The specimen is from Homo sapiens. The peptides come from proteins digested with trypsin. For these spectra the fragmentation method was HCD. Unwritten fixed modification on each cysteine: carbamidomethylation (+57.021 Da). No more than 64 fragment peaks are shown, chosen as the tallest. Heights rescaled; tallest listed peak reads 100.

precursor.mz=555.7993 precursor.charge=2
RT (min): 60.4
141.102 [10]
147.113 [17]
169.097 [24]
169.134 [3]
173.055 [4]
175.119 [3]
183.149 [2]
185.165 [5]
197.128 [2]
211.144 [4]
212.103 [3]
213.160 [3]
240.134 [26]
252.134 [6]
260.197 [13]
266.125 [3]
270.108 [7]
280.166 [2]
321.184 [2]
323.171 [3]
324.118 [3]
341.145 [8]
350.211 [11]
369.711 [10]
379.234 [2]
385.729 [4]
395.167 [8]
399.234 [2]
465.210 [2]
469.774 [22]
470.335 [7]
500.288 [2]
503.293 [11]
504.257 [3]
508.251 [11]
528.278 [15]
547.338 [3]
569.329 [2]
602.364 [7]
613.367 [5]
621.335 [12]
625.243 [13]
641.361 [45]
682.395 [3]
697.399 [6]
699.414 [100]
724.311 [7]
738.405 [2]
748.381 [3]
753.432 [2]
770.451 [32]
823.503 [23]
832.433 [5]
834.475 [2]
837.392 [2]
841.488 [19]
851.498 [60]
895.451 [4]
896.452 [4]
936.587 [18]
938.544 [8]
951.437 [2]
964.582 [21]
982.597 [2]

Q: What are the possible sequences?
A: [Carbamyl]-EPAAPVSIQR
Confidence: 99%

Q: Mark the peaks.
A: {"175.119": "y1", "503.293": "y4", "602.364": "y5", "699.414": "y6", "350.211": "y6^2", "770.451": "y7", "385.729": "y7^2", "841.488": "y8", "938.544": "y9", "469.774": "y9^2", "173.055": "b1", "270.108": "b2", "341.145": "b3", "399.234": "y3-NH3", "753.432": "y7-NH3", "240.134": "int. PAA"}

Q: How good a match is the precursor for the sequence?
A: The computed m/z is 555.7987; the error is therefore +1.0 ppm.

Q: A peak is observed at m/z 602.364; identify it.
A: Identity of m/z 602.364: y5 - the last 5 residues (VSIQR), charge 1+.

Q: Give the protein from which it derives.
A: LIM and SH3 domain protein 1 (LASP1, Q14847), residues 188 to 197.